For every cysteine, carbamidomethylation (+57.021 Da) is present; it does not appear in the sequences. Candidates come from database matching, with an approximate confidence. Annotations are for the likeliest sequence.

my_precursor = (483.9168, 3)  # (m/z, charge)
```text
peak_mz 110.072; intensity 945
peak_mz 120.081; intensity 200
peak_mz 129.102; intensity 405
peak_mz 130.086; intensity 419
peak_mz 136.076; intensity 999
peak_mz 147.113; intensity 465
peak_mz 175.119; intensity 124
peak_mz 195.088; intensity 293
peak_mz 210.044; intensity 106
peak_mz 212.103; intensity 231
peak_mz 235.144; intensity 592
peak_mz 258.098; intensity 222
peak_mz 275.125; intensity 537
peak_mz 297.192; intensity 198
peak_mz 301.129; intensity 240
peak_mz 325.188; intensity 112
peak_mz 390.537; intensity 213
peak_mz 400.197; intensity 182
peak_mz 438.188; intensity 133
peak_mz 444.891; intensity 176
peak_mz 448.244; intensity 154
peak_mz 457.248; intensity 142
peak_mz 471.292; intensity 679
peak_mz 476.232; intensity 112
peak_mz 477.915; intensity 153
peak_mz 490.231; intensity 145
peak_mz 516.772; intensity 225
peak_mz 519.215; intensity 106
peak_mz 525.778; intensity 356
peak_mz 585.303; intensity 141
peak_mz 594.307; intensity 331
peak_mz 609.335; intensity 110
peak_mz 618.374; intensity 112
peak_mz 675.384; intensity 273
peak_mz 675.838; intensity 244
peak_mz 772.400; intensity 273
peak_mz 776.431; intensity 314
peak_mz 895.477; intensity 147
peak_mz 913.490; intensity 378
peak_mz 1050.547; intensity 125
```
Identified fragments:
immonium H 110.072
immonium F 120.081
y(1)-H2O 129.102
y(1)-NH3 130.086
immonium Y 136.076
y(1) 147.113
internal PGG 212.103
a(2) 235.144
internal HH 275.125
internal YH 301.129
internal PGGI 325.188
b(3) 400.197
internal YHH 438.188
y(9)-H2O++ 448.244
y(9)++ 457.248
y(5) 471.292
parent-H2O+++ 477.915
b(8)++ 490.231
y(10)-H2O++ 516.772
y(10)++ 525.778
y(11)-H2O++ 585.303
y(11)++ 594.307
y(7) 675.384
y(12)++ 675.838
y(8) 776.431
y(9)-H2O 895.477
y(9) 913.490
y(10) 1050.547
Proposed sequence: VYHHHTGFPGGIK
Certainty: high
Mods: none
Chemical formula: C68H96N20O16
Error: -1.9 ppm
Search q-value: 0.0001

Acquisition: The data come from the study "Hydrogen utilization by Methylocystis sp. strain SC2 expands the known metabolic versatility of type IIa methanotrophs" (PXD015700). The material is from Methylocystis hydrogenophila. Recorded for this sample: strain: SC2; material: cells. Protease used: trypsin. Measured on Q Exactive.